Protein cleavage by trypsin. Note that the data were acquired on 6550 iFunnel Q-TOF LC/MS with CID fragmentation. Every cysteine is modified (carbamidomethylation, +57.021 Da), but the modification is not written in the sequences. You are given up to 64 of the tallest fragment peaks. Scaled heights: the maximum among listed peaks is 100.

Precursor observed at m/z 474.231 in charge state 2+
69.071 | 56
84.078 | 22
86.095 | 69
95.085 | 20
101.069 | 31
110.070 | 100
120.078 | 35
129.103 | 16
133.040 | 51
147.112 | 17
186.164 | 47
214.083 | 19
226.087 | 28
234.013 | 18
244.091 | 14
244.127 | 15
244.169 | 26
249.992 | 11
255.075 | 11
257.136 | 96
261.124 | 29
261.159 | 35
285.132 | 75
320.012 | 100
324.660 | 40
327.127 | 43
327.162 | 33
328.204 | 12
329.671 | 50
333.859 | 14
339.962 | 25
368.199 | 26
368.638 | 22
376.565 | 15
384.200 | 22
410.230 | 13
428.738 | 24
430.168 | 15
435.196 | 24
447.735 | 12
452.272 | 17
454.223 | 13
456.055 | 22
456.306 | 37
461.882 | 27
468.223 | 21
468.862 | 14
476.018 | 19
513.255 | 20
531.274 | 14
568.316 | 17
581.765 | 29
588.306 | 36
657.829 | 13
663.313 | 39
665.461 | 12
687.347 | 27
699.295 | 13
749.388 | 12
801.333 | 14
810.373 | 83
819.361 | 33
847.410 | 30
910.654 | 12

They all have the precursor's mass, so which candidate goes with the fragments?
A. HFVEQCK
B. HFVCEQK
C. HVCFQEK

Option A, HFVEQCK.

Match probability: 90%
Peak annotations:
| m/z | ion |
|---|---|
| 110.070 | imm H |
| 257.136 | a2 |
| 810.373 | y6 |
| 285.132 | b2 |
| 663.313 | y5 |
| 120.078 | imm F |
| 101.069 | imm Q |
| 435.196 | y3 |
| 384.200 | b3 |
| 513.255 | b4 |
| 147.112 | y1 |
| 129.103 | y1-18 |
| 801.333 | b6 |